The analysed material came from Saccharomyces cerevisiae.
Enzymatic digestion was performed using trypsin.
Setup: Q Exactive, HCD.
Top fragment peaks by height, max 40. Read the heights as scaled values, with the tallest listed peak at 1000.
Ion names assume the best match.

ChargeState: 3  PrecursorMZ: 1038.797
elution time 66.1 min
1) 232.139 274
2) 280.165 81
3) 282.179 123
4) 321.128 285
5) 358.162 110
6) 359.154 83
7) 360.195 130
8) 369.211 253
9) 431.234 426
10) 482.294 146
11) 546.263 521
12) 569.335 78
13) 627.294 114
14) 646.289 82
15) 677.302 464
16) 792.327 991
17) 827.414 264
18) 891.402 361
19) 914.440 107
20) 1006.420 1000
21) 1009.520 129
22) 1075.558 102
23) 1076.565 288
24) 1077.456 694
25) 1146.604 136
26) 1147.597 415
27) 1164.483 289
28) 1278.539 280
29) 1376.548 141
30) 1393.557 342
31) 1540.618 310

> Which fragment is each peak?
232.139,y2
280.165,b3-H2O
282.179,int(PLA)
360.195,y3
369.211,int(SPLA)
431.234,y4
482.294,b5
546.263,y5
569.335,b6
627.294,int(PLASEE)
677.302,y6
792.327,y7
827.414,b8
891.402,y8
914.440,b9
1006.420,y9
1009.520,b10-H2O
1077.456,y10
1164.483,y11
1278.539,y12
1376.548,y13-NH3
1393.557,y13
1540.618,y14

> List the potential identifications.
LSPLASEESLTNSNMFDNSADVDMDAQGR [firm, 99%]

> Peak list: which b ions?
b5, b6, b8 and b9.